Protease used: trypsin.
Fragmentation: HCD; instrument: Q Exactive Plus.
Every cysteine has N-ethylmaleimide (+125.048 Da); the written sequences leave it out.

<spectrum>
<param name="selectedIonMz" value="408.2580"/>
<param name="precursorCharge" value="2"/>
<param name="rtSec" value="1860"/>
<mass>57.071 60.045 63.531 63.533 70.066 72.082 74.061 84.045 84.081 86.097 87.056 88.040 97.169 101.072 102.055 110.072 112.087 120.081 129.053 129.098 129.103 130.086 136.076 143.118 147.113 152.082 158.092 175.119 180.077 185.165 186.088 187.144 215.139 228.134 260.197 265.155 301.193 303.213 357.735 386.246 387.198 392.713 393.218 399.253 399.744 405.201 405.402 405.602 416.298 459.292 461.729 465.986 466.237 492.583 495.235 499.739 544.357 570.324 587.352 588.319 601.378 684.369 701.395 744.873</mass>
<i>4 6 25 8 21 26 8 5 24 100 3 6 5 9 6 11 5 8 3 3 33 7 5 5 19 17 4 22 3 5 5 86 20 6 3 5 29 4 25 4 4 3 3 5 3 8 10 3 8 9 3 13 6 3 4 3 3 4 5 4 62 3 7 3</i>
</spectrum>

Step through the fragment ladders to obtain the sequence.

Precursor at m/z 408.2580 and 2+, hence neutral mass 814.501 Da.

y series (read from the C-terminus; start 19.018, water plus a proton):
y1 175.119: +156.101 = R
y2 303.213: +128.094 = K
y3 416.298: +113.085 = L/I
y4 544.357: +128.059 = Q
y5 601.378: +57.021 = G
Whole peptide (MH+) minus the last y ion: 214.13 = perhaps L/I + T (order unknown)

These steps get as far as [214.13]GQLKR, leaving the gaps open. L stands for leucine or isoleucine, which have the same mass.

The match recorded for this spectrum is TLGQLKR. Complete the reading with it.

214.13 Da is TL, whose residues add up to 214.132.
The peptide's calculated mass is 814.502 Da.

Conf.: firm, 99%
Annotation:
- 74.061: a1
- 84.045: immonium Q-NH3
- 84.081: immonium K-NH3
- 86.097: immonium L/I
- 101.072: immonium Q
- 112.087: immonium R-NH3
- 158.092: y1-NH3
- 175.119: y1
- 186.088: int. GQ
- 187.144: a2
- 215.139: b2
- 301.193: y5(2+)
- 303.213: y2
- 357.735: y6(2+)
- 399.253: p-H2O(2+)
- 399.744: p-NH3(2+)
- 416.298: y3
- 544.357: y4
- 601.378: y5